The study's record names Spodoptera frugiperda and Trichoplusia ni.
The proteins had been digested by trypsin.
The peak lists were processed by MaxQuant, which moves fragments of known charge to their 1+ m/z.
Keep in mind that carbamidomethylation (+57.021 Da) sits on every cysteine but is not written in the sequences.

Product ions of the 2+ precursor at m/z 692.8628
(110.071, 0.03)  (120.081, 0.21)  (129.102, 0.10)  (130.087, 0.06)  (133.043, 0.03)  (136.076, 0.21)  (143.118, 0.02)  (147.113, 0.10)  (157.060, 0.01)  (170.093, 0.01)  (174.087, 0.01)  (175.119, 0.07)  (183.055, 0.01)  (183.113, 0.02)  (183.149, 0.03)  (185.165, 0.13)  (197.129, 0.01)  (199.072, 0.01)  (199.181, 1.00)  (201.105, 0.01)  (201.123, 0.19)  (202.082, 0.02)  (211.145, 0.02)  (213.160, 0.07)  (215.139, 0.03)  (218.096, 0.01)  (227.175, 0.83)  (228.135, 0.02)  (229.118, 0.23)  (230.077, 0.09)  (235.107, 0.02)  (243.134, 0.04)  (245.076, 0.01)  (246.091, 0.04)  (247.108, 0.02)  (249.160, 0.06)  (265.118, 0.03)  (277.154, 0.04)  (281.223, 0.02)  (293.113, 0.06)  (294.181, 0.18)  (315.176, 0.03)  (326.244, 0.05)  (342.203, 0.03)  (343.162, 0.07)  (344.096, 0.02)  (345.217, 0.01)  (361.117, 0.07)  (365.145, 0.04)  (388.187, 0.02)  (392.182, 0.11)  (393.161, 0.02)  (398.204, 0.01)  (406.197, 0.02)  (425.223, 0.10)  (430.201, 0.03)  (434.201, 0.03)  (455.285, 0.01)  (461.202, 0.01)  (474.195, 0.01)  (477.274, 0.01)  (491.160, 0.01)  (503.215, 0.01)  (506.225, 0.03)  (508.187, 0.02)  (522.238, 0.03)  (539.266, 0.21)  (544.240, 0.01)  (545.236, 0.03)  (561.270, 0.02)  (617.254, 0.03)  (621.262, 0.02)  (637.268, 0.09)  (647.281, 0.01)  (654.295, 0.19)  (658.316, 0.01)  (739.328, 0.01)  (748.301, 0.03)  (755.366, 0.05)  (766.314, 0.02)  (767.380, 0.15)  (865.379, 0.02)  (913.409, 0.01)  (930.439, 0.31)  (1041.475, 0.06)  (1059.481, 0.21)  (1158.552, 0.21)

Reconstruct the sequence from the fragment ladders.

Since the precursor at m/z 692.8628 has charge 2+, its neutral mass is 1383.711 Da.

y ions read from the C-terminal end; the starting point is water plus a proton (19.018):
y1 147.113: +128.095 = K
y2 294.181: +147.068 = F
y3 425.223: +131.042 = M
y4 539.266: +114.043 = N
y5 654.295: +115.029 = D
y6 767.380: +113.085 = L/I
y7 930.439: +163.059 = Y
y8 1059.481: +129.042 = E
y9 1158.552: +99.071 = V
From the end of the y ladder to the whole peptide (MH+): 226.17 = a gap consistent with L/I + L/I

We read the b series from the N-terminus, starting from a proton (1.007):
b2 227.175: +226.168 = a gap consistent with L/I + L/I
b3 326.244: +99.069 = V
b4 455.285: +129.041 = E

The steps fix <gap 226.168>VEYLDNMFK, where a mass stands for residues that they leave open. Read L as L or I.

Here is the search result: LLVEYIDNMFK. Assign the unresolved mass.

- LL: calculated 226.168, observed 226.168
Its calculated mass is 1383.711 Da, and the precursor gives 1383.711.

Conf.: almost certain
Assigned peaks:
ion	m/z
y1	147.11
y2	294.18
y3	425.22
y4	539.27
y5	654.30
y6	767.38
y7	930.44
y8	1059.48
y9	1158.55
b2	227.18
b3	326.24
b4	455.29
y1-H2O	129.10
y1-NH3	130.09
y2-NH3	277.15
y4-NH3	522.24
y5-NH3	637.27
y7-NH3	913.41
y8-H2O	1041.48
a2	199.18
int. LV-CO	185.17
int. VE-CO	201.12
int. DN-CO	202.08
int. LV	213.16
int. NM-CO	218.10
int. VE	229.12
int. DN	230.08
int. NM	246.09
int. EY-CO	265.12
int. EY	293.11
int. LVE	342.20
int. IDN	343.16
int. DNM	361.12
int. EYI-H2O	388.19
int. VEY	392.18
int. NMF	393.16
int. EYI	406.20
int. YIDN	506.23
int. DNMF	508.19
immonium F	120.08
immonium Y	136.08